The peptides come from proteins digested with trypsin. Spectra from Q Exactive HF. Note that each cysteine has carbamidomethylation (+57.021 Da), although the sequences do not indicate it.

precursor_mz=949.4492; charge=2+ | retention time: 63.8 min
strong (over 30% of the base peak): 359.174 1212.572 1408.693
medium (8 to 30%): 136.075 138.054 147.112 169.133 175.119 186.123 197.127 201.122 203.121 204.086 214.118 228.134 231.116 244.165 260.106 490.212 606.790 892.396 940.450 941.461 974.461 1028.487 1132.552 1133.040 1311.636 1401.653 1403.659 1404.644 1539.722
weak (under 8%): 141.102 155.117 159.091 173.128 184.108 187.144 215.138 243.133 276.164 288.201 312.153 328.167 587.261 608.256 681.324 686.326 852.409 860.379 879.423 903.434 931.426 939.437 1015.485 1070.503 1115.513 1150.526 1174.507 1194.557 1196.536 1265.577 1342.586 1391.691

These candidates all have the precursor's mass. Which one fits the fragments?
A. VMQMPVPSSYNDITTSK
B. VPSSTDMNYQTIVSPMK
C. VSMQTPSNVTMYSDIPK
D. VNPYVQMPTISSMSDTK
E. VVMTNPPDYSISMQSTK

Option: A; peptide: VMQMPVPSSYNDITTSK. b and y ions matched: 14 for A, 4 for B, 2 for C, 2 for D and 2 for E.

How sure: 0.90
Peak assignments: y1+ = 147.112, y8+ = 941.461, y9+ = 1028.487, y10+ = 1115.513, y11+ = 1212.572, y11++ = 606.790, y12+ = 1311.636, y13+ = 1408.693, y14+ = 1539.722, b2+ = 231.116, b3+ = 359.174, b4+ = 490.212, b5+ = 587.261, b6+ = 686.326, y11-H2O+ = 1194.557, b8-H2O+ = 852.409, b9-H2O+ = 939.437, a2+ = 203.121, precursor-H2O++ = 940.450, internal PV-CO = 169.133, internal IT-CO = 187.144, internal PV = 197.127, internal IT = 215.138, internal MQ = 260.106, internal MPV = 328.167, Imm-Y = 136.075